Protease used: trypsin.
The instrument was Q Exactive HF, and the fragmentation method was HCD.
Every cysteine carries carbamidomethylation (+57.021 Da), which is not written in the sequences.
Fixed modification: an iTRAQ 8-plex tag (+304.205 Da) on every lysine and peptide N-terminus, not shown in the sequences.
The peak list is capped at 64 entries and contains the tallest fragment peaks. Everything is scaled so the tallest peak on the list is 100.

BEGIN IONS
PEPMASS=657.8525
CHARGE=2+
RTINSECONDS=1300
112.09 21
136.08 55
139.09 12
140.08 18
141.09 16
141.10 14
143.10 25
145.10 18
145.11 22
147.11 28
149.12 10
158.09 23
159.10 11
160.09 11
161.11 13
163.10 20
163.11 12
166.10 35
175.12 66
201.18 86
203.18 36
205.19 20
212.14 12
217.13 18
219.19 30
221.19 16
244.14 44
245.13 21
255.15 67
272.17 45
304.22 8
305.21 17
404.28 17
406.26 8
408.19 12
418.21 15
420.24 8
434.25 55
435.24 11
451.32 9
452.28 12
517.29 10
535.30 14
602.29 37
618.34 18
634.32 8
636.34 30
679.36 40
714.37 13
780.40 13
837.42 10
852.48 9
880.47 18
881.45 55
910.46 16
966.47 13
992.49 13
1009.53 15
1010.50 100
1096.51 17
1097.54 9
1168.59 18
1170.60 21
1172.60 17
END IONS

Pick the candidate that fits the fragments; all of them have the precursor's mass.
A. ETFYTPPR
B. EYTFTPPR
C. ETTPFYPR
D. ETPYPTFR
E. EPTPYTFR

C fits best.

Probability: 99%
Fragment annotation: 175.12 -> y1 | 272.17 -> y2 | 435.24 -> y3 | 679.36 -> y5 | 780.40 -> y6 | 881.45 -> y7 | 434.25 -> b1 | 535.30 -> b2 | 636.34 -> b3 | 880.47 -> b5 | 158.09 -> y1-NH3 | 255.15 -> y2-NH3 | 418.21 -> y3-NH3 | 517.29 -> b2-H2O | 618.34 -> b3-H2O | 406.26 -> a1 | 852.48 -> a5 | 408.19 -> internal-PFY | 112.09 -> immonium R-NH3 | 136.08 -> immonium Y